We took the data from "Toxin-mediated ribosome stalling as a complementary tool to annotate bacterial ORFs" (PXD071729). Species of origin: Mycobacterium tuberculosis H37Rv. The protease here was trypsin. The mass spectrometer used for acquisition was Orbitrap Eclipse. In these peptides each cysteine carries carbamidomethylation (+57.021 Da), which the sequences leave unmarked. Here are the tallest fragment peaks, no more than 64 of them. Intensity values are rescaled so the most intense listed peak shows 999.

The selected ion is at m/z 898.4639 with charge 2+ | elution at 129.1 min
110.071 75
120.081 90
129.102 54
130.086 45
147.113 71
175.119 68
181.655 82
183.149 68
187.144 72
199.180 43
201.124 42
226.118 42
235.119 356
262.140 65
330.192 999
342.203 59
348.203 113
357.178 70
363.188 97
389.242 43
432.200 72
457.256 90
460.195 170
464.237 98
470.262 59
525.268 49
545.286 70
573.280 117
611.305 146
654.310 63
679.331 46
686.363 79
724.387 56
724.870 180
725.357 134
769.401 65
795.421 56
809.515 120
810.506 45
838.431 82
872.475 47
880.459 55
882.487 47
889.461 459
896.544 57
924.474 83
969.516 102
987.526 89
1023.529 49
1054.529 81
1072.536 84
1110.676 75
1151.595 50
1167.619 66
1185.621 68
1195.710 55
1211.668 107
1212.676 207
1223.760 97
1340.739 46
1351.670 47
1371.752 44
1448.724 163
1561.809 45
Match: HPLPAEQVEAIFTTDK (confidence 99%)
Monoisotopic mass: 1794.9152 Da; Precursor error: -1.1 ppm; Bond coverage: 13 of 15; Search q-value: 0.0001; Protein match: Putative Rieske 2Fe-2S iron-sulfur protein Rv3818 (Rv3818, P9WH21)
Annotation:
110.071 75 immonium H
120.081 90 immonium F
129.102 54 y1-H2O
130.086 45 y1-NH3
147.113 71 y1
175.119 68 n/a
181.655 82 n/a
183.149 68 n/a
187.144 72 n/a
199.180 43 n/a
201.124 42 n/a
226.118 42 n/a
235.119 356 b2
262.140 65 y2
330.192 999 b3-H2O
342.203 59 n/a
348.203 113 b3
357.178 70 int. EQV
363.188 97 y3
389.242 43 n/a
432.200 72 n/a
457.256 90 n/a
460.195 170 n/a
464.237 98 y4
470.262 59 n/a
525.268 49 int. PAEQV
545.286 70 n/a
573.280 117 n/a
611.305 146 y5
654.310 63 int. PAEQVE
679.331 46 n/a
686.363 79 n/a
724.387 56 y6
724.870 180 y13²⁺
725.357 134 n/a
769.401 65 n/a
795.421 56 y7
809.515 120 n/a
810.506 45 n/a
838.431 82 n/a
872.475 47 b8
880.459 55 n/a
882.487 47 n/a
889.461 459 parent-H2O²⁺
896.544 57 n/a
924.474 83 y8
969.516 102 n/a
987.526 89 n/a
1023.529 49 y9
1054.529 81 b10-H2O
1072.536 84 b10
1110.676 75 n/a
1151.595 50 y10
1167.619 66 b11-H2O
1185.621 68 b11
1195.710 55 n/a
1211.668 107 n/a
1212.676 207 n/a
1223.760 97 n/a
1340.739 46 n/a
1351.670 47 y12
1371.752 44 n/a
1448.724 163 y13
1561.809 45 y14